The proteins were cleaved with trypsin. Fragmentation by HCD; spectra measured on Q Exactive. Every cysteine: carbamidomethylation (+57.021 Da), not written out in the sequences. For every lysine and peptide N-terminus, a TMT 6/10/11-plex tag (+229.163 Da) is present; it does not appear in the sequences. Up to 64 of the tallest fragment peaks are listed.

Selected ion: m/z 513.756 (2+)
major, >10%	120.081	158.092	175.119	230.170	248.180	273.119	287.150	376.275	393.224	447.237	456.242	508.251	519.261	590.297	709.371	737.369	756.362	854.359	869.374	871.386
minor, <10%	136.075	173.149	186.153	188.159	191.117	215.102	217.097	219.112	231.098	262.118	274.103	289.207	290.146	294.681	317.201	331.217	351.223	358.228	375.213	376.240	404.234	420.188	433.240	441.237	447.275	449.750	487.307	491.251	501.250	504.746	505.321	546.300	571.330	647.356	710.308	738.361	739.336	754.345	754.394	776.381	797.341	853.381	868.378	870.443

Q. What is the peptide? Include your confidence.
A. SSDAFRD (confidence 98%)

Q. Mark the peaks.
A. 120.08 is immonium F, 191.12 is internal-AF-CO, 219.11 is internal-AF, 230.17 is intact tag, 273.12 is y2-NH3, 274.10 is internal-SDA, 289.21 is a1, 290.15 is y2, 317.20 is b1, 375.21 is internal-AFR, 376.24 is a2, 404.23 is b2, 420.19 is y3-NH3, 447.24 is b6^2+, 501.25 is b3-H2O, 504.75 is prec-H2O^2+, 508.25 is y4, 519.26 is b3, 590.30 is b4, 709.37 is a5, 710.31 is y6, 737.37 is b5

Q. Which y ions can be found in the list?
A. y2, y4 and y6.

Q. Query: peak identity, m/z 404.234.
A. Assignment for m/z 404.234: b2, i.e. the first 2 residues (SS), charge 1+.